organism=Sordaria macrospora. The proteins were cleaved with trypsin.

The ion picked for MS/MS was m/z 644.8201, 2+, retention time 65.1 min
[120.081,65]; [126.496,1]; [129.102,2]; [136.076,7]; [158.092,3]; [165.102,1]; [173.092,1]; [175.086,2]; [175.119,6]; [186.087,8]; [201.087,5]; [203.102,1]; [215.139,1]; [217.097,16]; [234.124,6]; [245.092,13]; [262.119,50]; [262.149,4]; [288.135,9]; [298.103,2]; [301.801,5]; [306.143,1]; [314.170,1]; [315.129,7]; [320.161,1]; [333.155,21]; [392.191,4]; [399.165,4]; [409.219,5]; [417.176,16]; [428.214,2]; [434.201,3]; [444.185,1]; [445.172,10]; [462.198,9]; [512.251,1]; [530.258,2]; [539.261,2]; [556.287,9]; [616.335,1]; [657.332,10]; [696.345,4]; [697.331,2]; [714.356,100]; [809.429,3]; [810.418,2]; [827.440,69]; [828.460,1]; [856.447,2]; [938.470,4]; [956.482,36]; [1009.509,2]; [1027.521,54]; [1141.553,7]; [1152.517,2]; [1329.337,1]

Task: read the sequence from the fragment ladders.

A neutral mass of 1287.626 Da follows from the precursor at m/z 644.8201 with charge 2+.

The y ions, taken from the C-terminus, build up from water plus a proton (19.018):
y1 175.119: +156.101 = R
y2 262.149: +87.030 = S
y3 409.219: +147.070 = F
y4 556.287: +147.068 = F
y5 657.332: +101.045 = T
y6 714.356: +57.024 = G
y7 827.440: +113.084 = L/I
y8 956.482: +129.042 = E
y9 1027.521: +71.039 = A
y10 1141.553: +114.032 = N
From the end of the y ladder to the whole peptide (MH+): 147.08 = F

b ions read from the N-terminal end; the starting point is a proton (1.007):
b2 262.119: +261.112 = a gap, perhaps F + N
b3 333.155: +71.036 = A
b4 462.198: +129.043 = E

FNAEIGTFFSR is the matched peptide, and its calculated mass is 1287.625 Da. Telling L from I takes more than these masses.

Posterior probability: 99%
Annotated peaks: 120.081 is immonium F; 158.092 is y1-NH3; 173.092 is int. AE-CO; 175.119 is y1; 186.087 is int. NA; 201.087 is int. AE; 234.124 is a2; 245.092 is b2-NH3; 262.119 is b2; 262.149 is y2; 288.135 is int. GTF-H2O; 306.143 is int. GTF; 314.170 is int. AEI; 315.129 is int. NAE; 333.155 is b3; 392.191 is y3-NH3; 409.219 is y3; 428.214 is int. NAEI; 434.201 is a4; 444.185 is b4-H2O; 445.172 is b4-NH3; 462.198 is b4; 539.261 is y4-NH3; 556.287 is y4; 657.332 is y5; 696.345 is y6-H2O; 697.331 is y6-NH3; 714.356 is y6; 809.429 is y7-H2O; 810.418 is y7-NH3; 827.440 is y7; 938.470 is y8-H2O; 956.482 is y8; 1009.509 is y9-H2O; 1027.521 is y9; 1141.553 is y10